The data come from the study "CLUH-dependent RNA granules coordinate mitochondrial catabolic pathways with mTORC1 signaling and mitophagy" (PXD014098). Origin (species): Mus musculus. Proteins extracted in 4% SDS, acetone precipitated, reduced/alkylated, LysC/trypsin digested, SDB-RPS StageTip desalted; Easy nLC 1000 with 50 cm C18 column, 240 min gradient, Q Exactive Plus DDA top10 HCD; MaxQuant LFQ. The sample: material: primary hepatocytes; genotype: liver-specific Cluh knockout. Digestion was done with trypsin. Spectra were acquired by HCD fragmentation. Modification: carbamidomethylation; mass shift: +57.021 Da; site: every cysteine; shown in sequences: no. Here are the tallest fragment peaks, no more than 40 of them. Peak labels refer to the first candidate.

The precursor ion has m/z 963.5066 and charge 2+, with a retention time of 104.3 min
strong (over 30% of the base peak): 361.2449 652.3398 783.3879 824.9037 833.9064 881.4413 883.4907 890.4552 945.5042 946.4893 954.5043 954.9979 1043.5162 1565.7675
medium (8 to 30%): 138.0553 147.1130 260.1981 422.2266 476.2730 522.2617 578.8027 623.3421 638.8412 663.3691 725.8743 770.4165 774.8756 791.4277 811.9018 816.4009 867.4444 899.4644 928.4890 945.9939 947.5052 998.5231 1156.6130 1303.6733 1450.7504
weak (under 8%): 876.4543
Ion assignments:
y1 +K	147.1130
y2 +L	260.1981
y3 +T	361.2449
y4 +D	476.2730
y5 +F	623.3421
y6 +F	770.4165
y7 +L	883.4907
y8 +D	998.5231
b4	422.2266
b6 +QL	663.3691
b7 +Q	791.4277
b8 +H	928.4890
b9 +D	1043.5162
b9++	522.2617
b10 +L	1156.6130
b10++	578.8027
b11 +F	1303.6733
b11++	652.3398
b12 +F	1450.7504
b12++	725.8743
b13 +D	1565.7675
b13++	783.3879
b14++ +T	833.9064
b15++ +L	890.4552
y15-H2O++	876.4543
b13-NH3++	774.8756
b14-H2O++	824.9037
b15-H2O++	881.4413
p-H2O++	954.5043
p-NH3++	954.9979
Best candidate: RAGHQLQHDLFFDTLK (confidence 0.99)
PTMs: none
Molecular formula: C87H132N26O24
Mass error: +4.1 ppm
Intensity explained: 85%
Bond coverage: 11 of 15
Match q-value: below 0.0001
Source protein: Glycine dehydrogenase (decarboxylating), mitochondrial (Gldc, Q91W43)
Location: 429-444
Organism: Mus musculus
Residues the ladder does not order: R1-H4, Q5-L6